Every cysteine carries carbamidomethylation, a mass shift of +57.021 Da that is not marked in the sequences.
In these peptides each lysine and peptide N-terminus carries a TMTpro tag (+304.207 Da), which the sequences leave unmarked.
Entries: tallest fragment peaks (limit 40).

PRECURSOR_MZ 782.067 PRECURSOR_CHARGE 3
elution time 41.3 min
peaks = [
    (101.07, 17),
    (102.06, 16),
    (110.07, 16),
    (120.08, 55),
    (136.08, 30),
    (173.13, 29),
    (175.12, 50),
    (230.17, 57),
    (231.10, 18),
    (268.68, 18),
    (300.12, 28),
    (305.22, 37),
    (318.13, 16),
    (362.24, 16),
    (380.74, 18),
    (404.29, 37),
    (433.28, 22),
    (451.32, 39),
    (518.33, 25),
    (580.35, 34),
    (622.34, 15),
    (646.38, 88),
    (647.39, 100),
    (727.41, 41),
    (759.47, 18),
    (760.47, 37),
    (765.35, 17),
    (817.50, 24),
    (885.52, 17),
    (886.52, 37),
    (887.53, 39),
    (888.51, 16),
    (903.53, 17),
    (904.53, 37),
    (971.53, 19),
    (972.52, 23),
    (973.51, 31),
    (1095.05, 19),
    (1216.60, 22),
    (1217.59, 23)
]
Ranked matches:
* GAFFMDEDEEVYKR	90%
Mods: only the fixed ones | Elemental formula: C93[13C]14H160N20[15N]4O32S | Intensity explained: 25% | Backbone bonds with an ion: 5 of 13 | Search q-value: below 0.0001 | Measured neutral mass: 2343.179 Da | Stretches of unproven order: M5-K13
Annotation:
  120.08 imm(F)
  175.12 y1
  727.41 b4
  305.22 cleaved tag
  580.35 b3
  136.08 imm(Y)
  433.28 b2
  362.24 b1
  102.06 imm(E)

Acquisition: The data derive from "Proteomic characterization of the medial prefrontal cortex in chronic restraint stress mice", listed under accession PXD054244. Source species: Mus musculus. Sample conditions: material: medial prefrontal cortex. For digestion, trypsin was used. Mass spectrometer used: Orbitrap Fusion Lumos.